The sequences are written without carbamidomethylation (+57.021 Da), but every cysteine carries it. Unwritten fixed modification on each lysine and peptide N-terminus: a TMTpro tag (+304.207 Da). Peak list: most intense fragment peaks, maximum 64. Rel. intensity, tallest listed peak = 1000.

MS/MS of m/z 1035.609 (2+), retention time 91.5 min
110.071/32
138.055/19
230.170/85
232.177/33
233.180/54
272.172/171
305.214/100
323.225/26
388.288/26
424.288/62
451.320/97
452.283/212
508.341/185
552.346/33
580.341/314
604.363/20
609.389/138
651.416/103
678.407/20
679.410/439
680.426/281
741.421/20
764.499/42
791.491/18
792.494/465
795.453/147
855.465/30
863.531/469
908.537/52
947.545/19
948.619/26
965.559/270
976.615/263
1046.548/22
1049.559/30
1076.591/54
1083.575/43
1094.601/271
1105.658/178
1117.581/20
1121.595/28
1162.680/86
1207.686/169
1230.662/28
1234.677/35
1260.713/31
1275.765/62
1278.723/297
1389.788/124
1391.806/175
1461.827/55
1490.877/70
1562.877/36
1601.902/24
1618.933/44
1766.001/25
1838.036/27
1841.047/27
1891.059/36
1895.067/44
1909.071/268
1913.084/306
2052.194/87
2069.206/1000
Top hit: FQVIAIEGLDATGK
Reliability: secure
Modifications: only the fixed ones | Chemical formula: C82[13C]14H158N18[15N]4O27 | Monoisotopic mass: 2069.2018 Da | Explained intensity: 66% | Bonds covered: 13 of 13 | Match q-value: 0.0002 | Protein match: UMP-CMP kinase 2, mitochondrial (Cmpk2, D3ZC63) | Location: 252-265 | Observed mass: 2069.203 Da | Order not shown by the fragments: none
Peak identities: 305.214 (intact tag) | 424.288 (a1) | 451.320 (y1) | 452.283 (b1) | 508.341 (y2) | 552.346 (a2) | 580.341 (b2) | 609.389 (y3) | 651.416 (a3) | 679.410 (b3) | 680.426 (y4) | 764.499 (a4) | 792.494 (b4) | 795.453 (y5) | 863.531 (b5) | 908.537 (y6) | 947.545 (y7-H2O) | 948.619 (a6) | 965.559 (y7) | 976.615 (b6) | 1076.591 (y8-H2O) | 1094.601 (y8) | 1105.658 (b7) | 1162.680 (b8) | 1207.686 (y9) | 1260.713 (y10-H2O) | 1275.765 (b9) | 1278.723 (y10) | 1391.806 (y11) | 1461.827 (b11) | 1490.877 (y12) | 1562.877 (b12) | 1618.933 (y13)

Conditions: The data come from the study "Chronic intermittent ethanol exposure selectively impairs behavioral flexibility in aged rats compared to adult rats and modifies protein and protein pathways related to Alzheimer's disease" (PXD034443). The sample was obtained from Rattus norvegicus. Conditions of this sample: material: hippocampus; time: aged (70 weeks old at start); tmt mix: ethanol gavage and water gavage rats; fraction: 10. Proteolysis was carried out with trypsin. Mass spectrometer used: Q Exactive HF.